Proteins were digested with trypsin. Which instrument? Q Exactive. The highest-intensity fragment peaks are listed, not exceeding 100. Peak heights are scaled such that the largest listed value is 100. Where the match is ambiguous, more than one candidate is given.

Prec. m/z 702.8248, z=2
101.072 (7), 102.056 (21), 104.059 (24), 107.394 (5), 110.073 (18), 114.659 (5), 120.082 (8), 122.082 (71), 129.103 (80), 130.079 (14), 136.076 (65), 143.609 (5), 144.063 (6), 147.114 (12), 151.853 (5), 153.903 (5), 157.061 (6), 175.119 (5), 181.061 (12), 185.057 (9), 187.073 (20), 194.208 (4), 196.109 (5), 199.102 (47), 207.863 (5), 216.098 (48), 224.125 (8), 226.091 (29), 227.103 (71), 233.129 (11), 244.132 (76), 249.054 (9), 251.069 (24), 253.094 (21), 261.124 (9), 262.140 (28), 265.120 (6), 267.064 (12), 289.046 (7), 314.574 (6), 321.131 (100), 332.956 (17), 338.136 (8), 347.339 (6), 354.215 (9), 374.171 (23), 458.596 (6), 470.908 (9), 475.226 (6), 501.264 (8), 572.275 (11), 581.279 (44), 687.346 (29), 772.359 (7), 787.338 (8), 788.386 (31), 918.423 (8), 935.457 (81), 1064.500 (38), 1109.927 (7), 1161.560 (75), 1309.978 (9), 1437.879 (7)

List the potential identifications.
NEPEFTWEQPK, 0.99

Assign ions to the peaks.
ion	m/z
immonium E	102.056
immonium F	120.082
y1-H2O	129.103
y1	147.114
a2	216.098
y3-H2O	354.215
int. PEF	374.171
y4	501.264
y9-H2O++	572.275
y9++	581.279
y5	687.346
y6	788.386
y7-NH3	918.423
y7	935.457
y8	1064.500
y9	1161.560